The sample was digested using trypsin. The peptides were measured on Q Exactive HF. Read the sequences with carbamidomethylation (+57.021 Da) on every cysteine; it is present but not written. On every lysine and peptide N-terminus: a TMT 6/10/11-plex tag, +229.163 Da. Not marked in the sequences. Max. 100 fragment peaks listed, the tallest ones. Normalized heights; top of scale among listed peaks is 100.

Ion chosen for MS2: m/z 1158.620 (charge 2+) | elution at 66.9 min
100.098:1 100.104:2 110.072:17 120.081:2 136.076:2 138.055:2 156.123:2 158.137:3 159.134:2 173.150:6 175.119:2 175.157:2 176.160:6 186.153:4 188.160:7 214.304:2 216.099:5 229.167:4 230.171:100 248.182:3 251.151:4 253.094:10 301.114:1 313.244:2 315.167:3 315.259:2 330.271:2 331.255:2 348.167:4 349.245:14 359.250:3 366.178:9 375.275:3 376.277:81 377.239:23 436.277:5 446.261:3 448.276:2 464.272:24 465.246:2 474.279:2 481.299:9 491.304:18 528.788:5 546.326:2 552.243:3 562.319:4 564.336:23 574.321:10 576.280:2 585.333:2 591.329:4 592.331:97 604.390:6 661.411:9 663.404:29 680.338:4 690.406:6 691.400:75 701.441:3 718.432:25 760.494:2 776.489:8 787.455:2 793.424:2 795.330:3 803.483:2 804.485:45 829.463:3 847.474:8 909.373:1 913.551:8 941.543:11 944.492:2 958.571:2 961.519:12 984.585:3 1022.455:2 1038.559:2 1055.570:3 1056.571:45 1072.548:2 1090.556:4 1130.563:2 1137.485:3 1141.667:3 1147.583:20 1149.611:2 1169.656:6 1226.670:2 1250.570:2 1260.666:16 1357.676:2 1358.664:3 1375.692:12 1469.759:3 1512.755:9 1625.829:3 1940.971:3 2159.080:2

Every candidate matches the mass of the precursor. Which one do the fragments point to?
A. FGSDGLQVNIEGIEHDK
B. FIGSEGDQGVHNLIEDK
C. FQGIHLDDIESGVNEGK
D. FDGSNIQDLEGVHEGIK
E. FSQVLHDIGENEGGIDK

Answer: E
Count the b and y ions that match: 9 for A, 4 for B, 4 for C, 3 for D and 25 for E.

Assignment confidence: 99%
Peak identities:
| m/z | ion |
|---|---|
| 230.171 | intact tag |
| 592.331 | b3 |
| 376.277 | y1 |
| 691.400 | b4 |
| 804.485 | b5 |
| 1056.571 | b7 |
| 663.404 | a4 |
| 718.432 | y5 |
| 464.272 | b2 |
| 564.336 | a3 |
| 377.239 | b1 |
| 1147.583 | y9 |
| 491.304 | y2 |
| 110.072 | Imm-H |
| 1260.666 | y10 |
| 349.245 | a1 |
| 961.519 | y7 |
| 1375.692 | y11 |
| 941.543 | b6 |
| 574.321 | b3-H2O |
| 253.094 | internal HD |
| 661.411 | y4 |
| 366.178 | internal LHD |
| 1512.755 | y12 |
| 776.489 | a5 |
| 913.551 | a6 |
| 847.474 | y6 |
| 1169.656 | b8 |
| 604.390 | y3 |
| 436.277 | a2 |
| 216.099 | internal SQ |
| 251.151 | internal LH |
| 1090.556 | y8 |
| 1625.829 | y13 |
| 446.261 | b2-H2O |
| 315.167 | internal SQV |
| 1141.667 | a8 |
| 1358.664 | y11-NH3 |
| 829.463 | y6-H2O |
| 1469.759 | b11 |
| 359.250 | y1-NH3 |
| 1940.971 | b16 |
| 1226.670 | b9 |
| 1038.559 | b7-H2O |
| 465.246 | internal VLHD |
| 944.492 | y7-NH3 |
| 787.455 | b5-NH3 |
| 474.279 | y2-NH3 |
| 1072.548 | y8-H2O |
| 1357.676 | y11-H2O |
| 1130.563 | y9-NH3 |
| 1149.611 | precursor-H2O^2 |
| 120.081 | Imm-F |
| 585.333 | b8^2 |
| 301.114 | internal GEN |